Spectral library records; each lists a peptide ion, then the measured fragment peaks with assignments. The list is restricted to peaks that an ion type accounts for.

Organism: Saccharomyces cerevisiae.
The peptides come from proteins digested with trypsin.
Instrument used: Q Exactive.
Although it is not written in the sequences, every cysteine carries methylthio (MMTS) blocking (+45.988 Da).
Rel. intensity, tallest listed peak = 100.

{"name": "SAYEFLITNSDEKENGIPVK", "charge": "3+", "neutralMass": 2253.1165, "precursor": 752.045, "mass": [159.076,246.180,304.128,322.138,343.233,390.202,440.182,451.184,665.333,715.857,772.401,828.938,902.470,1215.616,1329.664,1430.711], "rel": [12,7,6,27,100,12,10,13,7,34,12,8,27,11,23,33], "assignment": ["b2","y2","b3-H2O","b3","y3","EFL internal","YEF internal","b4","y12++","y13++","y14++","y15++","y16++","y11","y12","y13"]}
Estimated probability: 99%